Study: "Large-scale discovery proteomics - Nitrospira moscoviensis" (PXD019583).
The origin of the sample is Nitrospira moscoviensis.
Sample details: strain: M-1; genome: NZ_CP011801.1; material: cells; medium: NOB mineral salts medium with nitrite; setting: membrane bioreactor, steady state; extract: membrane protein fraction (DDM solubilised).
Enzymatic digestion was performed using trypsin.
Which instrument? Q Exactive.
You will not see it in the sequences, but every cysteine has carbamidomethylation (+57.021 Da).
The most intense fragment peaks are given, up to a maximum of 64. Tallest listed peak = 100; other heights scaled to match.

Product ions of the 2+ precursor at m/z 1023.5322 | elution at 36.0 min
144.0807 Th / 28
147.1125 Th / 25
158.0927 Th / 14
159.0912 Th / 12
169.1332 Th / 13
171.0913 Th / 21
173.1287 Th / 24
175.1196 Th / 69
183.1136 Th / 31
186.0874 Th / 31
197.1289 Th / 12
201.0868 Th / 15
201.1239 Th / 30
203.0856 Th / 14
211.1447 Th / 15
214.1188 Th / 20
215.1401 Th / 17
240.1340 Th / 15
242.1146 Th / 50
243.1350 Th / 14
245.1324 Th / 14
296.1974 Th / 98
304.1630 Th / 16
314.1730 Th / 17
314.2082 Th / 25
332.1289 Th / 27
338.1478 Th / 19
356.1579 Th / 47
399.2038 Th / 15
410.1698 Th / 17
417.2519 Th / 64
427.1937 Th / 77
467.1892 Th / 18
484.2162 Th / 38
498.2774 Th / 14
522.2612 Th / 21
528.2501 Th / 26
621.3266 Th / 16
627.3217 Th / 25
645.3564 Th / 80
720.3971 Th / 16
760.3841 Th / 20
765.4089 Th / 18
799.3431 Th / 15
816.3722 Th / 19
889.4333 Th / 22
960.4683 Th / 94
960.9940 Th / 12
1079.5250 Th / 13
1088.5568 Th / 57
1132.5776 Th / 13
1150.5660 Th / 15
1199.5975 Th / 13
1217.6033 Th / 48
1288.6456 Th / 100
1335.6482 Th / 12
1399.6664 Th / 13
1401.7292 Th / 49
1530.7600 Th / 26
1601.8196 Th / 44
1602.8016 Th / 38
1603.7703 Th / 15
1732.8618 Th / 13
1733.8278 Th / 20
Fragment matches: 1288.6456 (y11), 296.1974 (b3-H2O), 960.4683 (y8), 645.3564 (y5), 175.1196 (y1), 417.2519 (y3), 1088.5568 (y9), 1401.7292 (y12), 1217.6033 (y10), 1601.8196 (y14), 183.1136 (b2-H2O), 201.1239 (b2), 332.1289 (int(MAE)), 1530.7600 (y13), 314.2082 (b3), 627.3217 (b6-H2O), 173.1287 (a2), 889.4333 (y7), 760.3841 (y6), 314.1730 (int(AEI)), 215.1401 (int(TI)), 304.1630 (y2), 201.0868 (int(AE)), 498.2774 (b5-H2O), 243.1350 (int(EI)), 245.1324 (int(IM)), 158.0927 (y1-NH3), 203.0856 (int(MA)), 1199.5975 (y10-H2O), 1732.8618 (y15), 197.1289 (int(TI-H2O))
What it could be: {"VTIMAEIAEKAEDIDIER": 0.99}
Modifications: none | Calculated monoisotopic mass: 2045.0351 Da | Cleavages seen: 15 of 17 | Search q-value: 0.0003 | From protein: ATP synthase epsilon chain (atpC, A0A0K2G708) | Location: 76-93 | Order not shown by the fragments: V1-T2, I14-D15